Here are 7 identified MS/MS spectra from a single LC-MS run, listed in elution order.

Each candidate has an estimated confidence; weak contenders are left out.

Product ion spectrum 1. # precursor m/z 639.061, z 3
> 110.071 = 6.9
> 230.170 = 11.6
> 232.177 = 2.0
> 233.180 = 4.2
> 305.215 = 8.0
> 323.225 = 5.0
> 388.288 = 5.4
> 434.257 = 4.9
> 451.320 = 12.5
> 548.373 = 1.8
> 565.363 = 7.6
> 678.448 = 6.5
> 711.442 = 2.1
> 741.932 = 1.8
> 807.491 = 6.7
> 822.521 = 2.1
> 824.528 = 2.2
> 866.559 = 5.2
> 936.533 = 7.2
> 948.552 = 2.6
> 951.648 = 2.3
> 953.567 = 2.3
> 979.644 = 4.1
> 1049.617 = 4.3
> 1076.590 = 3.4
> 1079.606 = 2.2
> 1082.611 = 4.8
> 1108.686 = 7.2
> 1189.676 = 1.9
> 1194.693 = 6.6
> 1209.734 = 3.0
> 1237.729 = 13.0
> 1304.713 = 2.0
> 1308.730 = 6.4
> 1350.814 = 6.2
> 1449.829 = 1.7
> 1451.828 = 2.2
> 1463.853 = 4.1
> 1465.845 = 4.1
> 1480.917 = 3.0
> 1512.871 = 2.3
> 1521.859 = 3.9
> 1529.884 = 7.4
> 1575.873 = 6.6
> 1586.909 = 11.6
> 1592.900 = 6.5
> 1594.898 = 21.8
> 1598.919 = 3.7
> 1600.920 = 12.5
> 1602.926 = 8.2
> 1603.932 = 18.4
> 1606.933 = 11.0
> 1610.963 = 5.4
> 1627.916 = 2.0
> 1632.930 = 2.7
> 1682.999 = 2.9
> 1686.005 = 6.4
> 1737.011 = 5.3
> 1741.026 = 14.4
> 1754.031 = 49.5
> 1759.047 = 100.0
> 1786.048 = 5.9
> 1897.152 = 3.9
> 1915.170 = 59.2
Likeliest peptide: (+304.21)-EK(+304.21)IEELNK(+304.21) (confidence 0.99)
Fragment assignments:
m/z 305.215: intact tag
m/z 434.257: b1+
m/z 451.320: y1+
m/z 565.363: y2+
m/z 678.448: y3+
m/z 807.491: y4+
m/z 866.559: b2+
m/z 936.533: y5+
m/z 951.648: a3+
m/z 979.644: b3+
m/z 1049.617: y6+
m/z 1108.686: b4+
m/z 1209.734: a5+
m/z 1237.729: b5+
m/z 1350.814: b6+
m/z 1915.170: p+

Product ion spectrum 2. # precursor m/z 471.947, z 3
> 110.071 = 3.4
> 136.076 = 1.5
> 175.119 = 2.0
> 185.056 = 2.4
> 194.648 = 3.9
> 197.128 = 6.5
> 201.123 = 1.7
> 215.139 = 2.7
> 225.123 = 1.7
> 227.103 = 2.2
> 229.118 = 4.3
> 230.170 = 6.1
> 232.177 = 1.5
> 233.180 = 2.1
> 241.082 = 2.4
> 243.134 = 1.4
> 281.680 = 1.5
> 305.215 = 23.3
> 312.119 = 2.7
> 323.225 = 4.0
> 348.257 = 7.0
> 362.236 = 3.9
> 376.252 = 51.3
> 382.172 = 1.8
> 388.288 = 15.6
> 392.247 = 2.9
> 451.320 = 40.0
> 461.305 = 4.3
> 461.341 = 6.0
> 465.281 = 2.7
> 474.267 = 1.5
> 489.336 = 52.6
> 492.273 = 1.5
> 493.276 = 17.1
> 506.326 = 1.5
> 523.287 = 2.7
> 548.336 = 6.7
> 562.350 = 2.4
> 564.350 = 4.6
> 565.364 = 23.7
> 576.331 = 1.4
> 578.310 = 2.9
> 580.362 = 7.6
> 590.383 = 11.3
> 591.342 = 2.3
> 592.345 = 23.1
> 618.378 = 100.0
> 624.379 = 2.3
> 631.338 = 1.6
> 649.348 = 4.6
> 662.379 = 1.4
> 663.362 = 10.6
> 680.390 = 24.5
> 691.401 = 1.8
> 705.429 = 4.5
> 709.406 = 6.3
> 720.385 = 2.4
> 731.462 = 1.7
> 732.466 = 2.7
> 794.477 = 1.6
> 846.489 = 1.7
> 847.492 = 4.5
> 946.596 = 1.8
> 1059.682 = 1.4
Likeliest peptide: (+304.21)-GMVIEEK(+304.21) (confidence 0.99)
Fragment assignments:
m/z 281.680: y2-H2O++
m/z 305.215: intact tag
m/z 362.236: b1+
m/z 451.320: y1+
m/z 465.281: a2+
m/z 493.276: b2+
m/z 562.350: y2-H2O+
m/z 564.350: a3+
m/z 580.362: y2+
m/z 592.345: b3+
m/z 691.401: y3-H2O+
m/z 705.429: b4+
m/z 709.406: y3+
Another precursor seems to contribute: (+304.21)-AIEIDNK(+304.21) (3+, m/z 470.95): b2+ 489.336, y2+ 565.364, b3+ 618.378, y3+ 680.390, b4+ 731.462, b5+ 846.489

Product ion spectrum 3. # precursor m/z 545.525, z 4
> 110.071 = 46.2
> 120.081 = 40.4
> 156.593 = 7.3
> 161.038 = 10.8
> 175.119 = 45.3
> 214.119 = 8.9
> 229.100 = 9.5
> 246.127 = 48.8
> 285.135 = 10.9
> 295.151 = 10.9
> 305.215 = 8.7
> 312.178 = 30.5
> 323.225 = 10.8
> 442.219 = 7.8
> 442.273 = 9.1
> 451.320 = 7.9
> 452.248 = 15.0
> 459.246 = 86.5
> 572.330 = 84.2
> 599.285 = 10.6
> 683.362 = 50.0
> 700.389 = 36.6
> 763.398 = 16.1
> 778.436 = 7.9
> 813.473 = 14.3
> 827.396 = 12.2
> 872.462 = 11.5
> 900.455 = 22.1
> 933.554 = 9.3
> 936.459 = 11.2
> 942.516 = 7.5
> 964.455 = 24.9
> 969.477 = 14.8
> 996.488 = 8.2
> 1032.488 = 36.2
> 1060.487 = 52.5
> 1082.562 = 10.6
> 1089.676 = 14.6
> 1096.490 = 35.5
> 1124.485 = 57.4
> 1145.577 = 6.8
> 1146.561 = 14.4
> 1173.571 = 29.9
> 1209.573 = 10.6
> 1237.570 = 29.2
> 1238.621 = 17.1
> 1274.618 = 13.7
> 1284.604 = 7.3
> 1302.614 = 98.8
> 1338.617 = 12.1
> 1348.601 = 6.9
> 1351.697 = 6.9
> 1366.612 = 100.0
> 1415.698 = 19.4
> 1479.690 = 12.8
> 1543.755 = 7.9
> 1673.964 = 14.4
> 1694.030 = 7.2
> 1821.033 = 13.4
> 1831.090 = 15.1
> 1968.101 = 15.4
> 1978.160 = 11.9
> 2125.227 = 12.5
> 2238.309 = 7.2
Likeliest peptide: (+304.21)-M(+15.99)M(+15.99)LDHC(+57.02)LELQLFHR (confidence 0.99)
Fragment assignments:
m/z 110.071: immonium H
m/z 120.081: immonium F
m/z 156.593: y2++
m/z 175.119: y1+
m/z 285.135: internal-FH
m/z 295.151: y2-NH3+
m/z 305.215: intact tag
m/z 312.178: y2+
m/z 442.219: y3-NH3+
m/z 452.248: b1+
m/z 459.246: y3+
m/z 572.330: y4+
m/z 599.285: b2+
m/z 683.362: y5-NH3+
m/z 700.389: y5+
m/z 763.398: b4-CH4SO+
m/z 813.473: y6+
m/z 827.396: b4+
m/z 900.455: b5-CH4SO+
m/z 936.459: a5+
m/z 942.516: y7+
m/z 964.455: b5+
m/z 1060.487: b6-CH4SO+
m/z 1096.490: a6+
m/z 1124.485: b6+
m/z 1173.571: b7-CH4SO+
m/z 1209.573: a7+
m/z 1237.570: b7+
m/z 1302.614: b8-CH4SO+
m/z 1338.617: a8+
m/z 1348.601: b8-H2O+
m/z 1366.612: b8+
m/z 1415.698: b9-CH4SO+
m/z 1479.690: b9+
m/z 1543.755: b10-CH4SO+

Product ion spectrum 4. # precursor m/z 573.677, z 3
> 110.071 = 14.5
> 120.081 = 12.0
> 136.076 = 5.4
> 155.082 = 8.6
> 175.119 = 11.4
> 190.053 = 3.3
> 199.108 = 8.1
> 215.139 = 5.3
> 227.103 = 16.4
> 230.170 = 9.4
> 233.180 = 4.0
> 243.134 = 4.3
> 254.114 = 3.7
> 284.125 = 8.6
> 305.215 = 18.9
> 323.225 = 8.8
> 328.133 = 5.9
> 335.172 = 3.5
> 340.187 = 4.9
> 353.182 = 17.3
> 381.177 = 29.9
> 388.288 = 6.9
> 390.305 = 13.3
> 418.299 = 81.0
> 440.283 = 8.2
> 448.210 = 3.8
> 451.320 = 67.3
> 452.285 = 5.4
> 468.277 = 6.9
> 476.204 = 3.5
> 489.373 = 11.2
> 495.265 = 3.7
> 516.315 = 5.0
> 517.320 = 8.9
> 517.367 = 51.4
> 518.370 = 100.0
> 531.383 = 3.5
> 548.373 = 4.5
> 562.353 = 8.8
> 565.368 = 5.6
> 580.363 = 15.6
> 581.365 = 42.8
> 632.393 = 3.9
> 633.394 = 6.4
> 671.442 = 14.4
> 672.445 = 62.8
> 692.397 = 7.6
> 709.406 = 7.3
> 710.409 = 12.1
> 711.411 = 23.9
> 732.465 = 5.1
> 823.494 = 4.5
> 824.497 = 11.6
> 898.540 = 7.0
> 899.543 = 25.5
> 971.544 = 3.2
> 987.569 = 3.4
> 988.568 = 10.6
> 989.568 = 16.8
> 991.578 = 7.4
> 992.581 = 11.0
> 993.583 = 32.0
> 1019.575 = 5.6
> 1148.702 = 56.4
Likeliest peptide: (+304.21)-LVPGPELEEK(+304.21) (confidence 0.99)
Fragment assignments:
m/z 284.125: internal-GPE
m/z 305.215: intact tag
m/z 340.187: internal-PEL
m/z 381.177: internal-PGPE
m/z 390.305: a1+
m/z 418.299: b1+
m/z 451.320: y1+
m/z 489.373: a2+
m/z 517.367: b2+
m/z 562.353: y2-H2O+
m/z 580.363: y2+
m/z 671.442: b4+
m/z 709.406: y3+

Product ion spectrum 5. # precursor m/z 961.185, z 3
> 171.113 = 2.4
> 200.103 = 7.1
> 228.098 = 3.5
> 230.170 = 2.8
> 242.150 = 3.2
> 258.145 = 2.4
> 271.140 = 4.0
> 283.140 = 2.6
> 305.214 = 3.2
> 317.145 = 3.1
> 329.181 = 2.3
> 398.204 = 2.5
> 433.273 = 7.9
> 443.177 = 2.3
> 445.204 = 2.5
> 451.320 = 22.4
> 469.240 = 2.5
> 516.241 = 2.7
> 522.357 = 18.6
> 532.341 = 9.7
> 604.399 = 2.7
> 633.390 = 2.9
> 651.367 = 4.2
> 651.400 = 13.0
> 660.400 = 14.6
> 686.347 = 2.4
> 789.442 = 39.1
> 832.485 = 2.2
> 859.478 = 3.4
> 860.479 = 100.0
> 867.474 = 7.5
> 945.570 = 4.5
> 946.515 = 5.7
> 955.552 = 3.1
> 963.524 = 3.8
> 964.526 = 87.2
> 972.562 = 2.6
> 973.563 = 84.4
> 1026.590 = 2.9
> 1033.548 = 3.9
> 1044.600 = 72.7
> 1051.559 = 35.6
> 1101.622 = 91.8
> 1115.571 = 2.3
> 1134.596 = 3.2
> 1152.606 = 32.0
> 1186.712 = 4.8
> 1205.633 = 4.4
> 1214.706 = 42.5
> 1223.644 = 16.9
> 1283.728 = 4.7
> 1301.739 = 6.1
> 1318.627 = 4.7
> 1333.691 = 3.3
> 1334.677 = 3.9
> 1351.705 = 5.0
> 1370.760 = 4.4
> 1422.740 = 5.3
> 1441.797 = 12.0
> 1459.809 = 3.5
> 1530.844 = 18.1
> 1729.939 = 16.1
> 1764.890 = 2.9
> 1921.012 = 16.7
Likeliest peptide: (+304.21)-QVQEAIAGISSAAQATSPTDEAK(+304.21) (confidence 0.99)
Fragment assignments:
m/z 171.113: internal-GI
m/z 200.103: internal-AQ
m/z 242.150: internal-IAG
m/z 258.145: internal-GIS
m/z 271.140: internal-AAQ
m/z 305.214: intact tag
m/z 317.145: internal-SSAA
m/z 329.181: internal-AGIS
m/z 433.273: b1+
m/z 443.177: internal-PTDE
m/z 451.320: y1+
m/z 522.357: y2+
m/z 532.341: b2+
m/z 633.390: y3-H2O+
m/z 651.400: y3+
m/z 660.400: b3+
m/z 789.442: b4+
m/z 832.485: a5+
m/z 860.479: b5+
m/z 867.474: y5+
m/z 945.570: a6+
m/z 946.515: y6-H2O+
m/z 955.552: b6-H2O+
m/z 964.526: y6+
m/z 973.563: b6+
m/z 1026.590: b7-H2O+
m/z 1033.548: y7-H2O+
m/z 1044.600: b7+
m/z 1051.559: y7+
m/z 1101.622: b8+
m/z 1134.596: y8-H2O+
m/z 1152.606: y8+
m/z 1186.712: a9+
m/z 1205.633: y9-H2O+
m/z 1214.706: b9+
m/z 1223.644: y9+
m/z 1283.728: b10-H2O+
m/z 1301.739: b10+
m/z 1333.691: y10-H2O+
m/z 1334.677: y10-NH3+
m/z 1351.705: y10+
m/z 1370.760: b11-H2O+
m/z 1422.740: y11+
m/z 1441.797: b12-H2O+
m/z 1459.809: b12+
m/z 1530.844: b13+
m/z 1729.939: b15+

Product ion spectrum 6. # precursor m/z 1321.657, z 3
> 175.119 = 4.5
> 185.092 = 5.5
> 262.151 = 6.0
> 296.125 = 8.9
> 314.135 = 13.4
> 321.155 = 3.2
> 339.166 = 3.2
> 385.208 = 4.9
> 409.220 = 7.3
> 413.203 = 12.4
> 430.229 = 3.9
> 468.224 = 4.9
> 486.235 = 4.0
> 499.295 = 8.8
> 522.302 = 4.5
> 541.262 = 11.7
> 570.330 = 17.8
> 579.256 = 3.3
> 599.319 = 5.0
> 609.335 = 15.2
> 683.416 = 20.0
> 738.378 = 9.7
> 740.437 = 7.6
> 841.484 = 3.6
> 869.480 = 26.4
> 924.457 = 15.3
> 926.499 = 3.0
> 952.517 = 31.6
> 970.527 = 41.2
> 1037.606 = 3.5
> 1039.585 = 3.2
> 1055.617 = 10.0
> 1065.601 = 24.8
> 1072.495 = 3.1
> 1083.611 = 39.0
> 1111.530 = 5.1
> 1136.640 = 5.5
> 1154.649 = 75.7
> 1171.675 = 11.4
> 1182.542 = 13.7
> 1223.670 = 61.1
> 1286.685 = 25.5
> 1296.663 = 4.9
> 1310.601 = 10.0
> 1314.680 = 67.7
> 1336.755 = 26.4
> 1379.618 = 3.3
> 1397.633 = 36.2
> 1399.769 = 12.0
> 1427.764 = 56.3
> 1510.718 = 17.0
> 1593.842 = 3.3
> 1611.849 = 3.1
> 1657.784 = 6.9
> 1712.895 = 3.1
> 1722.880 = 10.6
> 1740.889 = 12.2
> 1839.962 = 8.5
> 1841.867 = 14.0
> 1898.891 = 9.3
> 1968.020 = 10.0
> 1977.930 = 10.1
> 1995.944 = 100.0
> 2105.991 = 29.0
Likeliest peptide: (+304.21)-GHALGETLAC(+57.02)LPSEVQPGPSFLSQEEWESLFSR (confidence 0.99)
Fragment assignments:
m/z 175.119: y1+
m/z 185.092: internal-PS
m/z 262.151: y2+
m/z 296.125: internal-PSE-H2O
m/z 314.135: internal-PSE
m/z 339.166: internal-PGPS
m/z 409.220: y3+
m/z 413.203: internal-PSEV
m/z 486.235: internal-PGPSF
m/z 499.295: b2+
m/z 522.302: y4+
m/z 541.262: internal-PSEVQ
m/z 570.330: b3+
m/z 599.319: internal-PGPSFL
m/z 609.335: y5+
m/z 683.416: b4+
m/z 738.378: y6+
m/z 740.437: b5+
m/z 841.484: a6+
m/z 869.480: b6+
m/z 924.457: y7+
m/z 952.517: b7-H2O+
m/z 970.527: b7+
m/z 1055.617: a8+
m/z 1065.601: b8-H2O+
m/z 1083.611: b8+
m/z 1136.640: b9-H2O+
m/z 1154.649: b9+
m/z 1182.542: y9+
m/z 1286.685: a10+
m/z 1296.663: b10-H2O+
m/z 1310.601: y10+
m/z 1314.680: b10+
m/z 1379.618: y11-H2O+
m/z 1397.633: y11+
m/z 1399.769: a11+
m/z 1427.764: b11+
m/z 1510.718: y12+
m/z 1593.842: b13-H2O+
m/z 1611.849: b13+
m/z 1657.784: y13+
m/z 1712.895: a14+
m/z 1722.880: b14-H2O+
m/z 1740.889: b14+
m/z 1839.962: b15+
m/z 1841.867: y15+
m/z 1898.891: y16+
m/z 1968.020: b16+
m/z 1977.930: y17-H2O+
m/z 1995.944: y17+
m/z 2105.991: y18-H2O+

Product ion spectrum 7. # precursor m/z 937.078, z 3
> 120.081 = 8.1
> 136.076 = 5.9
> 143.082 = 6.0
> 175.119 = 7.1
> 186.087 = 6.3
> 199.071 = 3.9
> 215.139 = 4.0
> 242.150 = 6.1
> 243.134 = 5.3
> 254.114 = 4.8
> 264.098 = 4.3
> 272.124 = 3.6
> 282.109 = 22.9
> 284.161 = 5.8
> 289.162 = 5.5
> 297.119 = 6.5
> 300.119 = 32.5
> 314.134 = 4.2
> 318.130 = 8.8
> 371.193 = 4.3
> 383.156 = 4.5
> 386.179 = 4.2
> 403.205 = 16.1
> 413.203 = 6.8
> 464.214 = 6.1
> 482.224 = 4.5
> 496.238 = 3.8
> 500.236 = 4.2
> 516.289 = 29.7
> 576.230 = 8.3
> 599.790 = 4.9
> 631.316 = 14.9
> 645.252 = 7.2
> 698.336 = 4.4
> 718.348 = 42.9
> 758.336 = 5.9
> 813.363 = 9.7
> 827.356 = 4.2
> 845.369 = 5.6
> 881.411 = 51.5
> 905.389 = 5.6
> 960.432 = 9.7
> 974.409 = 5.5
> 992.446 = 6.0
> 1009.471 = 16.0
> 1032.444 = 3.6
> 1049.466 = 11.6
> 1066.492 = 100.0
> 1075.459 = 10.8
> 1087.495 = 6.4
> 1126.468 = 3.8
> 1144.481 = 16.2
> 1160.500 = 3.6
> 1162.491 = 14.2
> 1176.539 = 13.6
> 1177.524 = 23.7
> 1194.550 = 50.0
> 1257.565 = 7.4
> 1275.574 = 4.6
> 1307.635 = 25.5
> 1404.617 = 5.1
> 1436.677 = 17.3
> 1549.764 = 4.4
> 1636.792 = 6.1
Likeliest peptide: (+42.01)-SSTLS(+79.97)PTDFDSLEIQGQYSDINNR (confidence 0.90)
Fragment assignments:
m/z 120.081: immonium F
m/z 136.076: immonium Y
m/z 175.119: y1+
m/z 186.087: internal-QG
m/z 199.071: b2-H2O+
m/z 215.139: internal-TL
m/z 242.150: internal-IQ
m/z 243.134: internal-LE
m/z 289.162: y2+
m/z 300.119: b3-H2O+
m/z 314.134: internal-PTD
m/z 318.130: b3+
m/z 371.193: internal-EIQ
m/z 386.179: y3-NH3+
m/z 403.205: y3+
m/z 413.203: b4-H2O+
m/z 496.238: y8-H2O++
m/z 500.236: b5-H3PO4+
m/z 516.289: y4+
m/z 576.230: internal-PTDFD
m/z 631.316: y5+
m/z 698.336: b7-H3PO4+
m/z 718.348: y6+
m/z 813.363: b8-H3PO4+
m/z 881.411: y7+
m/z 960.432: b9-H3PO4+
m/z 992.446: y8-NH3+
m/z 1009.471: y8+
m/z 1049.466: y9-NH3+
m/z 1066.492: y9+
m/z 1075.459: b10-H3PO4+
m/z 1162.491: b11-H3PO4+
m/z 1176.539: y10-H2O+
m/z 1177.524: y10-NH3+
m/z 1194.550: y10+
m/z 1275.574: b12-H3PO4+
m/z 1307.635: y11+
m/z 1404.617: b13-H3PO4+
m/z 1436.677: y12+
m/z 1549.764: y13+
m/z 1636.792: y14+

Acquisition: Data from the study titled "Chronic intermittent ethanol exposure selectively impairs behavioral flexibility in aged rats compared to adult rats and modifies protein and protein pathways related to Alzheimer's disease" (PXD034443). Sample organism: Rattus norvegicus. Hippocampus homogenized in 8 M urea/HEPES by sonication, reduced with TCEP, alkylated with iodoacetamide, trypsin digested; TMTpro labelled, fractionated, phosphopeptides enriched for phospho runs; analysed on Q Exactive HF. The sample: material: hippocampus; time: young adult (8 weeks old at start); tmt mix: ethanol gavage and water gavage rats; fraction: 1. Cleavage enzyme: trypsin. Data were collected on Q Exactive HF.